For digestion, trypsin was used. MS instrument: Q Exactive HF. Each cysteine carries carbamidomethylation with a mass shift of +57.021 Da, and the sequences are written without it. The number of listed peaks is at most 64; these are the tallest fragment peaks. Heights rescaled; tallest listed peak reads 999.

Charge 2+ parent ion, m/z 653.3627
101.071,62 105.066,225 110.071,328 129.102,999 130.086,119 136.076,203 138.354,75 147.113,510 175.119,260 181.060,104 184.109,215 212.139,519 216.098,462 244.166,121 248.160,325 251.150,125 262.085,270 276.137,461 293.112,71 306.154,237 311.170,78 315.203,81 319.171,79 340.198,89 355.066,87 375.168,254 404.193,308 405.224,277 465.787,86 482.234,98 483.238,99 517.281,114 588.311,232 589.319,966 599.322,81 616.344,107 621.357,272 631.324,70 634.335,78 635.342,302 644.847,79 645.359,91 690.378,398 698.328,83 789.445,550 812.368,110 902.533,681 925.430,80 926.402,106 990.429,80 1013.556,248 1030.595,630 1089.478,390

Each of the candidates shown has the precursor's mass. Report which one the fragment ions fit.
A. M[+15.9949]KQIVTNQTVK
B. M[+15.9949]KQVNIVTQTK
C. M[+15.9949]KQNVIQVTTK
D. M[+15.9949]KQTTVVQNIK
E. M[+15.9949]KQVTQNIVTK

A

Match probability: 99%
Assigned peaks: y1-H2O at 129.102, y8 at 902.533, y9 at 1030.595, y7 at 789.445, b2-CH4SO at 212.139, y1 at 147.113, TN internal at 216.098, b2 at 276.137, y6 at 690.378, b3 at 404.193, y9-NH3 at 1013.556, y1-NH3 at 130.086, b4 at 517.281, b5 at 616.344, b3-CH4SO at 340.198, b5-NH3 at 599.322, precursor-NH3(2+) at 644.847, Imm-Q at 101.071